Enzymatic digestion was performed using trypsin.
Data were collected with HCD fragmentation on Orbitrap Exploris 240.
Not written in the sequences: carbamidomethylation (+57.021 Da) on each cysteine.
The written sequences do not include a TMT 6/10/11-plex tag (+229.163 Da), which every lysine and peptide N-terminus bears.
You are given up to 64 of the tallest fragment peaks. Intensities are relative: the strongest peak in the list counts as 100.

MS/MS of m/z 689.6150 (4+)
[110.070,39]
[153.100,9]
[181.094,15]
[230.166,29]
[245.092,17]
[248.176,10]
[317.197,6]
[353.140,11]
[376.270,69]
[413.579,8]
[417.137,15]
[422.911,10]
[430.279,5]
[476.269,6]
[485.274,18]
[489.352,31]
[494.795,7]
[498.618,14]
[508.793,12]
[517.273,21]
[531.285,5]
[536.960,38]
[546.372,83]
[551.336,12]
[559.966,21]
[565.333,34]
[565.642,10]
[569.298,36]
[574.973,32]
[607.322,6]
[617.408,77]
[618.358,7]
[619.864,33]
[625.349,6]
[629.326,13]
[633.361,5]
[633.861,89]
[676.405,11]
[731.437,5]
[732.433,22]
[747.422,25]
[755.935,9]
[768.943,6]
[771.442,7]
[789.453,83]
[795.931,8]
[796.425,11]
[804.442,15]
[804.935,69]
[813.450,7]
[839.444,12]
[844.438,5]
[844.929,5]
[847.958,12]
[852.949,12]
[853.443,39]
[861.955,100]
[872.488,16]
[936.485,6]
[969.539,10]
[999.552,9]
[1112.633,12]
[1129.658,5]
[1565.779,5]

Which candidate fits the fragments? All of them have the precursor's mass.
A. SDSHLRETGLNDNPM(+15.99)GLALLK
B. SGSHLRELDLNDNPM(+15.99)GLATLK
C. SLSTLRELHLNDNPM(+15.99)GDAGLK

Answer: C

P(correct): 99%
Peak labels:
  110.07 Imm-H
  230.17 intact tag
  245.09 internal-PM(+15.99)
  317.20 b1
  376.27 y1
  417.14 internal-PM(+15.99)GD
  422.91 b9^3
  430.28 b2
  485.27 y8-64^2
  489.35 y2
  498.62 b11^3
  508.79 b7^2
  517.27 y8^2
  536.96 b12^3
  546.37 y3
  565.33 b8^2
  574.97 b13^3
  607.32 b14^3
  617.41 y4
  618.36 b4
  625.35 b9-17^2
  633.86 b9^2
  731.44 b5
  732.43 y5
  747.42 b11^2
  771.44 y6-18
  789.45 y6
  795.93 b12-18^2
  796.43 b12-17^2
  804.94 b12^2
  852.95 b13-18^2
  853.44 b13-17^2
  861.96 b13^2
  872.49 y7-64
  936.49 y7
  969.54 y8-64
  999.55 b7-17
  1112.63 b8-17
  1129.66 b8